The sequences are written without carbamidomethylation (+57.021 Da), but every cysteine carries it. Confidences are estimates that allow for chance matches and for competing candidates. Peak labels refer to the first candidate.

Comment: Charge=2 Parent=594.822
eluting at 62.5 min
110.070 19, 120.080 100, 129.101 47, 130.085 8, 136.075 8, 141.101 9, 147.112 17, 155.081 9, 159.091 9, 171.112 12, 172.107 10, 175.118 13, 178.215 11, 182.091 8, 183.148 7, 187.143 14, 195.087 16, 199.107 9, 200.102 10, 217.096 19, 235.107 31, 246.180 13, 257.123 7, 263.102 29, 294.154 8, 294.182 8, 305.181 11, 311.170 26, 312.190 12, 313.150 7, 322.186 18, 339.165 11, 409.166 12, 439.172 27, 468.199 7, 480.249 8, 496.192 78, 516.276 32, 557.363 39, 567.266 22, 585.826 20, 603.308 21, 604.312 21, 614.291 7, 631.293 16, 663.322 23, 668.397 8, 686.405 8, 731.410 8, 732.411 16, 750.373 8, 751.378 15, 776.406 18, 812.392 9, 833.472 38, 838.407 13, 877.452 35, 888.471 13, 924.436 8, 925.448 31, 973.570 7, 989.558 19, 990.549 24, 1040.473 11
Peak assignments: 877.452 (y7); 663.322 (y5); 776.406 (y6); 175.118 (y1); 171.112 (a2); 312.190 (b3); 199.107 (b2); 294.182 (b3-H2O)
Potential peptides:
#1 TPLTLSQLCR | very strong
Share of listed intensity explained: 11% | Backbone bonds with an ion: 5 of 9 | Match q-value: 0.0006 | From protein: Ankyrin repeat and SOCS box protein 13 (ASB13, Q8WXK3) | Protein positions: 238-247 | Species: Homo sapiens | Neutral mass: 1187.629 Da
Likely co-fragmented peptide: QAGVFEPTIVK/2 at m/z 594.83, with 147.112 (y1); 200.102 (b2); 246.180 (y2); 257.123 (b3); 557.363 (y5); 686.405 (y6); 833.472 (y7); 989.558 (y9)

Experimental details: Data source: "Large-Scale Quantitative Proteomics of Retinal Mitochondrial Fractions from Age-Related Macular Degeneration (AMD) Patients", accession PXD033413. The sample comes from Homo sapiens. Experimental condition: material: retinal pigment epithelium, organelle-enriched fraction; clinical group: early AMD (Minnesota Grading System stage 2). Proteolytic enzyme: trypsin. Note that the instrument was Orbitrap Fusion Lumos.